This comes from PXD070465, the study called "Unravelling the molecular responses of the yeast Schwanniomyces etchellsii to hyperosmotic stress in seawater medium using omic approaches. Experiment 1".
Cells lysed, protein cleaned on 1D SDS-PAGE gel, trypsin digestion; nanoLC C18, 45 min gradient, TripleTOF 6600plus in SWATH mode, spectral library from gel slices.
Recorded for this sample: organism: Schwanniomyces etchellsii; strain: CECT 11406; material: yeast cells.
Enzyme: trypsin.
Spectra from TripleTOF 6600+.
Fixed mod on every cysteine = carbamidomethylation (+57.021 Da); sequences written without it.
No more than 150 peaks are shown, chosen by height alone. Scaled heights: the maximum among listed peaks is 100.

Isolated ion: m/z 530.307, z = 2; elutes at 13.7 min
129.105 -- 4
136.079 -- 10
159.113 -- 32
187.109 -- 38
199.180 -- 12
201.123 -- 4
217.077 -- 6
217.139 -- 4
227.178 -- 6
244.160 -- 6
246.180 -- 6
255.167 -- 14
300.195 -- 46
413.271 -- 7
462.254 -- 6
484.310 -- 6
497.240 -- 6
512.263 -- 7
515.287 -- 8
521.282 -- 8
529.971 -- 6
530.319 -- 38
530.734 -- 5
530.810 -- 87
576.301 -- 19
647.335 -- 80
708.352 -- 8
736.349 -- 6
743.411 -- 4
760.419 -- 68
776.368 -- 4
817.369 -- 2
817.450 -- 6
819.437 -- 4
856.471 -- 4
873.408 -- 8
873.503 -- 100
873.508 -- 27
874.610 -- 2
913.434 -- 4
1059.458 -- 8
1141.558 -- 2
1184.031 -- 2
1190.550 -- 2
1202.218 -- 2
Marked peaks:
y2+ +VK	246.18
y4+ +SE	462.25
y5+ +N	576.30
y6+ +A	647.34
y7+ +L	760.42
y8+ +L	873.50
b2+ +SV	187.11
b3+ +L	300.20
b4+ +L	413.27
b5+ +A	484.31
y8-NH3+	856.47
a2+	159.11
Interpretation: SVLLANSEVK
Conf.: 99%
Chemical formula: C46H82N12O16
Calculated mass: 1058.5972 Da
Intensity explained: 57%
Bond coverage: 6 of 9
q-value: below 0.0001
Neutral mass: 1058.599 Da